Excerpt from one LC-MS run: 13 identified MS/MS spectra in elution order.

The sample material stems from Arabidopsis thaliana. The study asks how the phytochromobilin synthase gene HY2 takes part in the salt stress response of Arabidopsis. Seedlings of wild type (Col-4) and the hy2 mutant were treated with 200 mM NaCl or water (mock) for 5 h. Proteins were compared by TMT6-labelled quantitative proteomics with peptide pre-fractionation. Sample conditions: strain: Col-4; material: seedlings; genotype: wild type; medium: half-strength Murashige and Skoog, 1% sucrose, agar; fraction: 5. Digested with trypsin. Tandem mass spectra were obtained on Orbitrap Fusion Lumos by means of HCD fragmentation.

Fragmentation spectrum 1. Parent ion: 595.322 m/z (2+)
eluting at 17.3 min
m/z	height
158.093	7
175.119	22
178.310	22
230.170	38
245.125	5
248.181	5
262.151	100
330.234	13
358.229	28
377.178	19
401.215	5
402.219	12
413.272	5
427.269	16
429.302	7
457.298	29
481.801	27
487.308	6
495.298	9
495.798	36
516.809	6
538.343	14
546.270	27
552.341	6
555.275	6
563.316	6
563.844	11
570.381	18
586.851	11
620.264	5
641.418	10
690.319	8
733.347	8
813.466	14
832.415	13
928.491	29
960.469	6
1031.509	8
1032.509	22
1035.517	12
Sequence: [TMT6plex]-QVIAGDDSR - 0.99
Peak assignments:
* 175.12 = y1
* 262.15 = y2
* 377.18 = y3
* 620.26 = y6
* 733.35 = y7
* 832.42 = y8
* 358.23 = b1
* 457.30 = b2
* 570.38 = b3
* 641.42 = b4
* 813.47 = b6
* 928.49 = b7
* 158.09 = y1-NH3
* 245.13 = y2-NH3
* 330.23 = a1
* 429.30 = a2
* 230.17 = intact tag

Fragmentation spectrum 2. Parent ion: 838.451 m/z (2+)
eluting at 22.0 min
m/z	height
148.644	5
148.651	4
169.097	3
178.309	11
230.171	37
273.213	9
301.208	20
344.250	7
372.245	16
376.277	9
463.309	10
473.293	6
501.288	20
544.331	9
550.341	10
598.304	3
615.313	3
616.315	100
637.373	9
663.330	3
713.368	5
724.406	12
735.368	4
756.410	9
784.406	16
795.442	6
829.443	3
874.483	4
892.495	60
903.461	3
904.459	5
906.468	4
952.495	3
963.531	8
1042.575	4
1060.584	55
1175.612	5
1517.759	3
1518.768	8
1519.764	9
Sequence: [TMT6plex]-AAEDPAPASSSSK[TMT6plex] - 0.99
Peak assignments:
* 376.28 = y1
* 463.31 = y2
* 550.34 = y3
* 637.37 = y4
* 724.41 = y5
* 795.44 = y6
* 892.50 = y7
* 963.53 = y8
* 1060.58 = y9
* 1175.61 = y10
* 301.21 = b1
* 372.25 = b2
* 501.29 = b3
* 616.32 = b4
* 713.37 = b5
* 784.41 = b6
* 952.50 = b8
* 874.48 = y7-H2O
* 1042.58 = y9-H2O
* 598.30 = b4-H2O
* 273.21 = a1
* 344.25 = a2
* 473.29 = a3
* 756.41 = a6
* 829.44 = precursor-H2O²⁺
* 169.10 = int. PA
* 230.17 = intact tag

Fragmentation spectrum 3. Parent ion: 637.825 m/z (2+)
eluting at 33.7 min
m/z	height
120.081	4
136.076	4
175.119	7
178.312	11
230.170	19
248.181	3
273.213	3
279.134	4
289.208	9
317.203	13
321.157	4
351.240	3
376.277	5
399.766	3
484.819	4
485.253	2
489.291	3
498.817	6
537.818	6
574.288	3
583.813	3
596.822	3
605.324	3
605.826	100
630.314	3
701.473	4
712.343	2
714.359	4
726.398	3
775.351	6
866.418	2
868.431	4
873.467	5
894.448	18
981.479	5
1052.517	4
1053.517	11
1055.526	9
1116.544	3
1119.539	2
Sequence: [TMT6plex]-SPM[Oxidation]AGTFYR - 0.99
Peak assignments:
* 175.12 = y1
* 485.25 = y3
* 714.36 = y6
* 317.20 = b1
* 321.16 = y2-NH3
* 894.45 = y8-CH4SO
* 726.40 = b6-CH4SO
* 873.47 = b7-CH4SO
* 289.21 = a1
* 605.83 = precursor-CH4SO²⁺
* 120.08 = Imm-F
* 136.08 = Imm-Y
* 230.17 = intact tag

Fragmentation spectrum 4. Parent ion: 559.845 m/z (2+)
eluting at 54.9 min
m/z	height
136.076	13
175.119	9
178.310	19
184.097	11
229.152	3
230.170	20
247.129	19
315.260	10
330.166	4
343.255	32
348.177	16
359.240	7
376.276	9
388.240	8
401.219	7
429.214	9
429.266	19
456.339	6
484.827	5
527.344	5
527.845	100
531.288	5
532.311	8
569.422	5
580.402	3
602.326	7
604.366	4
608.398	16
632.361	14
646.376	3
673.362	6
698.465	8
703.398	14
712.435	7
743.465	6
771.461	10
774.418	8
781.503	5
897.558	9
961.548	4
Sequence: [TMT6plex]-IIIEM[Oxidation]VR - 0.90
Peak assignments:
* 175.12 = y1
* 343.26 = b1
* 456.34 = b2
* 569.42 = b3
* 698.47 = b4
* 712.44 = y6-CH4SO
* 781.50 = b5-CH4SO
* 315.26 = a1
* 527.85 = precursor-CH4SO²⁺
* 230.17 = intact tag

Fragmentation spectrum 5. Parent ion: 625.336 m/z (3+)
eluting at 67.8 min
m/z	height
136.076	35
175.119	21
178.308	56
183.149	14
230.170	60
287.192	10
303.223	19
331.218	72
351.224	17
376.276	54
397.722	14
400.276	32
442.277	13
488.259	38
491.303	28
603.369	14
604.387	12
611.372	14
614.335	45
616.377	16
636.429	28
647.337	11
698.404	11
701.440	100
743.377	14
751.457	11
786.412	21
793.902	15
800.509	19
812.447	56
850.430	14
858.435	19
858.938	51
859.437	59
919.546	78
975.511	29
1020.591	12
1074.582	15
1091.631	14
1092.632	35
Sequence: [TMT6plex]-FAFC[Carbamidomethyl]K[TMT6plex]DEETLR - 0.90
Peak assignments:
* 175.12 = y1
* 647.34 = y5
* 614.34 = b6²⁺
* 743.38 = b8²⁺
* 793.90 = b9²⁺
* 230.17 = intact tag
Likely also present: [TMT6plex]-AVPNSNYVVPIDK[TMT6plex] (3+, m/z 625.37): y1 376.28, b2 400.28, y2 491.30, y3 604.39, b4 611.37, b5 698.40, y4 701.44, y5 800.51, b6 812.45, b7 975.51, b8 1074.58

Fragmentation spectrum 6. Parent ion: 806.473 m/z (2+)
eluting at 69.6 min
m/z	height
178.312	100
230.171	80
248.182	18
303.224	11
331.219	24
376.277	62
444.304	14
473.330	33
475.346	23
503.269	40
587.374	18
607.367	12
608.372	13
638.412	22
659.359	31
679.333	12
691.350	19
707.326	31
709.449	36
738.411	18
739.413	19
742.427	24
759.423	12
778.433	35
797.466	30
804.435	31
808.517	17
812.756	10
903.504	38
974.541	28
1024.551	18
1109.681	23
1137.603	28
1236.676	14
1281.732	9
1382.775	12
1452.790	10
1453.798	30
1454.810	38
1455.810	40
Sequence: [TMT6plex]-TGDTSLVAYVK[TMT6plex] - 0.99
Peak assignments:
* 376.28 = y1
* 475.35 = y2
* 638.41 = y3
* 709.45 = y4
* 808.52 = y5
* 1109.68 = y8
* 1281.73 = y10
* 331.22 = b1
* 503.27 = b3
* 691.35 = b5
* 804.44 = b6
* 903.50 = b7
* 974.54 = b8
* 1137.60 = b9
* 1236.68 = b10
* 303.22 = a1
* 797.47 = precursor-H2O²⁺
* 230.17 = intact tag
Likely also present: [TMT6plex]-TLYMIGDNPK[TMT6plex] (2+, m/z 805.46): b2 444.30, y2 473.33, y3 587.37, b3 607.37, b4 738.41, y5 759.42

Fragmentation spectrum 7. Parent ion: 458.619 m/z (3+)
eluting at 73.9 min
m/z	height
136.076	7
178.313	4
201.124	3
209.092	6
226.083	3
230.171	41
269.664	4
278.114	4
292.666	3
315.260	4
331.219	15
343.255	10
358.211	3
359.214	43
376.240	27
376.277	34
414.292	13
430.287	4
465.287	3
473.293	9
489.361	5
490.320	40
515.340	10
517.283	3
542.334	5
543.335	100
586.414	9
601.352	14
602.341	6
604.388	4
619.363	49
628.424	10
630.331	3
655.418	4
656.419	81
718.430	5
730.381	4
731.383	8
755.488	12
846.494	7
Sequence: [TMT6plex]-IAELVENK[TMT6plex] - 0.99
Peak assignments:
* 376.28 = y1
* 490.32 = y2
* 619.36 = y3
* 718.43 = y4
* 343.26 = b1
* 414.29 = b2
* 543.34 = b3
* 656.42 = b4
* 755.49 = b5
* 473.29 = y2-NH3
* 601.35 = y3-H2O
* 602.34 = y3-NH3
* 315.26 = a1
* 515.34 = a3
* 628.42 = a4
* 230.17 = intact tag

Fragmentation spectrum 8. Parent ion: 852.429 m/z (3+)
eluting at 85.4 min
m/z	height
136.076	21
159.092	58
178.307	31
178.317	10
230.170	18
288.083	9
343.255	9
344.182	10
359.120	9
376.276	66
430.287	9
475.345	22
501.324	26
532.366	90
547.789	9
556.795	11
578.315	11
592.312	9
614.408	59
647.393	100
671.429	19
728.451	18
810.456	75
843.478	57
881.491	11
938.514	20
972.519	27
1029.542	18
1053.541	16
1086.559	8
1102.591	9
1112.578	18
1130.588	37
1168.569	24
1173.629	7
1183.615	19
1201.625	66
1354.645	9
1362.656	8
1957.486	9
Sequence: [TMT6plex]-LSAIGGDEGTAWDDGAYDGVK[TMT6plex] - 0.99
Peak assignments:
* 376.28 = y1
* 475.35 = y2
* 532.37 = y3
* 647.39 = y4
* 810.46 = y5
* 881.49 = y6
* 938.51 = y7
* 1053.54 = y8
* 1168.57 = y9
* 1354.65 = y10
* 343.26 = b1
* 430.29 = b2
* 501.32 = b3
* 614.41 = b4
* 671.43 = b5
* 728.45 = b6
* 843.48 = b7
* 972.52 = b8
* 1029.54 = b9
* 1130.59 = b10
* 1201.63 = b11
* 1112.58 = b10-H2O
* 1183.62 = b11-H2O
* 1102.59 = a10
* 1173.63 = a11
* 288.08 = int. DDG
* 359.12 = int. GGDE
* 136.08 = Imm-Y
* 159.09 = Imm-W
* 230.17 = intact tag

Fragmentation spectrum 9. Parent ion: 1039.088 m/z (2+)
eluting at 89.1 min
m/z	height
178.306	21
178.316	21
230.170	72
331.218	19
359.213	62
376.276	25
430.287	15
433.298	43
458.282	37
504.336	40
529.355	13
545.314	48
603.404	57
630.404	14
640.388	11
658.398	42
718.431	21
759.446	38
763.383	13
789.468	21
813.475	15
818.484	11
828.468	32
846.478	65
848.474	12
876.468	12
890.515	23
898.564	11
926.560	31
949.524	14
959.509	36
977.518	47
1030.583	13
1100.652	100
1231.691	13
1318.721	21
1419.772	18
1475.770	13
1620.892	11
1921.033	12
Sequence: [TMT6plex]-EVSLTSMPLTADVAGK[TMT6plex] - 0.99
Peak assignments:
* 376.28 = y1
* 433.30 = y2
* 504.34 = y3
* 603.40 = y4
* 718.43 = y5
* 789.47 = y6
* 890.52 = y7
* 1100.65 = y9
* 1231.69 = y10
* 1318.72 = y11
* 1419.77 = y12
* 359.21 = b1
* 458.28 = b2
* 545.31 = b3
* 658.40 = b4
* 759.45 = b5
* 846.48 = b6
* 977.52 = b7
* 640.39 = b4-H2O
* 828.47 = b6-H2O
* 959.51 = b7-H2O
* 331.22 = a1
* 430.29 = a2
* 630.40 = a4
* 818.48 = a6
* 949.52 = a7
* 230.17 = intact tag

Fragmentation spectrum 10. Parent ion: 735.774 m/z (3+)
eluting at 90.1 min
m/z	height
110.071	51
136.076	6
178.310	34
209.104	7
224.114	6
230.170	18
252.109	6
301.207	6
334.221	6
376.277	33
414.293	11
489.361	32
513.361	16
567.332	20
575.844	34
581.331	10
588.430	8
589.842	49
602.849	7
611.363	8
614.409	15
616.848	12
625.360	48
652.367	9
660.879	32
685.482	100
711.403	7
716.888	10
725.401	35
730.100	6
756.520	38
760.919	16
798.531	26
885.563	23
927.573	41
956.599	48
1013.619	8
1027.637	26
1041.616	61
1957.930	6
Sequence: [TMT6plex]-ALVTALENHAAEAPVLK[TMT6plex] - 0.99
Peak assignments:
* 376.28 = y1
* 489.36 = y2
* 588.43 = y3
* 685.48 = y4
* 756.52 = y5
* 885.56 = y6
* 956.60 = y7
* 1027.64 = y8
* 301.21 = b1
* 414.29 = b2
* 513.36 = b3
* 614.41 = b4
* 798.53 = b6
* 927.57 = b7
* 1041.62 = b8
* 589.84 = b9²⁺
* 625.36 = b10²⁺
* 660.88 = b11²⁺
* 725.40 = b12²⁺
* 760.92 = b13²⁺
* 581.33 = b9-NH3²⁺
* 616.85 = b10-NH3²⁺
* 652.37 = b11-NH3²⁺
* 716.89 = b12-NH3²⁺
* 1013.62 = a8
* 730.10 = precursor-NH3³⁺
* 209.10 = int. HA
* 224.11 = int. NH-CO
* 252.11 = int. NH
* 110.07 = Imm-H
* 230.17 = intact tag

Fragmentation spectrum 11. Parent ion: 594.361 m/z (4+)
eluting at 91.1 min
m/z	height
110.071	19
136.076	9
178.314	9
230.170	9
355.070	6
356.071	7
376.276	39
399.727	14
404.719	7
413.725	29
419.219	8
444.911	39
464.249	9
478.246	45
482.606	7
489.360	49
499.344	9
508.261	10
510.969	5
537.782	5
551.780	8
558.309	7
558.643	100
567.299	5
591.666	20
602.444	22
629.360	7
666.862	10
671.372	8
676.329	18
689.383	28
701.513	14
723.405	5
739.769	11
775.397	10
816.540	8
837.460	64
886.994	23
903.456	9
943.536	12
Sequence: [TMT6plex]-K[TMT6plex]TEDREDLIDVLLK[TMT6plex] - 0.99
Peak assignments:
* 376.28 = y1
* 489.36 = y2
* 602.44 = y3
* 701.51 = y4
* 816.54 = y5
* 666.86 = b7²⁺
* 444.91 = b7³⁺
* 723.41 = b8²⁺
* 482.61 = b8³⁺
* 837.46 = b10²⁺
* 558.64 = b10³⁺
* 886.99 = b11²⁺
* 591.67 = b11³⁺
* 943.54 = b12²⁺
* 629.36 = b12³⁺
* 230.17 = intact tag

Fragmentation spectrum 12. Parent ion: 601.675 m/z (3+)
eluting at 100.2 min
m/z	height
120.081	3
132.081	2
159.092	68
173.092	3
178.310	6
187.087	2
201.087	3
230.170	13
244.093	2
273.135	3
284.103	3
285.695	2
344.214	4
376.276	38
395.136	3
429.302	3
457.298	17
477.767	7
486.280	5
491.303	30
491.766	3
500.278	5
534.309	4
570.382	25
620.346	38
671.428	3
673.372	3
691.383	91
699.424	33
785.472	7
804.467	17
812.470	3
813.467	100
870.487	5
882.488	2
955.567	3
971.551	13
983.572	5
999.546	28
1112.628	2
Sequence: [TMT6plex]-NLLENWLAEDK[TMT6plex] - 0.99
Peak assignments:
* 376.28 = y1
* 491.30 = y2
* 620.35 = y3
* 691.38 = y4
* 804.47 = y5
* 344.21 = b1
* 457.30 = b2
* 570.38 = b3
* 699.42 = b4
* 813.47 = b5
* 999.55 = b6
* 1112.63 = b7
* 673.37 = y4-H2O
* 429.30 = a2
* 671.43 = a4
* 785.47 = a5
* 971.55 = a6
* 173.09 = int. AE-CO
* 201.09 = int. AE
* 244.09 = int. EN
* 159.09 = Imm-W
* 230.17 = intact tag

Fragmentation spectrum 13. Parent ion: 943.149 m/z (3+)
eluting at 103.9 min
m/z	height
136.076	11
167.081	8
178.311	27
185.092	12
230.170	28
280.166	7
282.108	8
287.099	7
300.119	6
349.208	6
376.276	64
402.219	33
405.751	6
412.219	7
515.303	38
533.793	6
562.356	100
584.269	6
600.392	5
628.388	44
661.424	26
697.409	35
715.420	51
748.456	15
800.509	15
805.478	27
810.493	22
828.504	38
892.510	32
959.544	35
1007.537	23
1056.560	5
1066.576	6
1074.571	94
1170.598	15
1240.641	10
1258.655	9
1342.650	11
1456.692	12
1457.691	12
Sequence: [TMT6plex]-GDIISIMDPSLNGDYDSGSVWK[TMT6plex] - 0.99
Peak assignments:
* 376.28 = y1
* 562.36 = y2
* 661.42 = y3
* 748.46 = y4
* 805.48 = y5
* 892.51 = y6
* 1007.54 = y7
* 1170.60 = y8
* 1342.65 = y10
* 1456.69 = y11
* 402.22 = b2
* 515.30 = b3
* 628.39 = b4
* 715.42 = b5
* 828.50 = b6
* 959.54 = b7
* 1074.57 = b8
* 1258.66 = b10
* 697.41 = b5-H2O
* 810.49 = b6-H2O
* 1056.56 = b8-H2O
* 1240.64 = b10-H2O
* 600.39 = a4
* 800.51 = a6
* 167.08 = int. PS-H2O
* 185.09 = int. PS
* 282.11 = int. DPS-H2O
* 287.10 = int. NGD
* 300.12 = int. DPS
* 412.22 = int. PSLN
* 584.27 = int. PSLNGD
* 136.08 = Imm-Y
* 230.17 = intact tag
* 1457.69 = y11 13C